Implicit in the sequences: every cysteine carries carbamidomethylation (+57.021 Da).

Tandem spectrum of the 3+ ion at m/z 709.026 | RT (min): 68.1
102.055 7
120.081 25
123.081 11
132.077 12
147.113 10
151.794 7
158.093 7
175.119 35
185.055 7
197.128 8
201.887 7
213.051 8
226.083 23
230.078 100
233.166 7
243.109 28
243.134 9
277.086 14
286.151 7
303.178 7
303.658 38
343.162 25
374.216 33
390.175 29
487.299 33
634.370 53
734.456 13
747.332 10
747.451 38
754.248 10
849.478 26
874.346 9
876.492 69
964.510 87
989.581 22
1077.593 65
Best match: NQFLDELM(ox)ELEIFLAQR
Confidence in the match: 0.99
Modified residues: oxidation on M8
Chemical formula: C95H149N23O30S
Matched intensity: 50%
Cleavages seen: 11 of 16
Source protein: CDK5 regulatory subunit-associated protein 3 (CDK5RAP3, Q96JB5)
Residues: 351-367
Taxon: Homo sapiens
Observed mass: 2124.056 Da
Stretches of unproven order: N1-Q2, L4-E6, L7-E9
Peak assignments:
102.06 → imm E
120.08 → imm F
158.09 → y1-17
175.12 → y1
226.08 → b2-17
243.11 → b2
243.13 → internal EL
277.09 → internal M(ox)E
286.15 → y2-17
303.18 → y2
374.22 → y3
390.18 → b3
487.30 → y4
634.37 → y5
747.33 → b6
747.45 → y6
876.49 → y7
989.58 → y8

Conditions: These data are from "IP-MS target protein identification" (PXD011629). Conditions of this sample: material: SDS-PAGE gel band of immunoprecipitate; treatment: immunoprecipitation with monoclonal antibody; extract: antibody pull-down, in-gel digest. For digestion, trypsin was used. Fragmentation mode: HCD.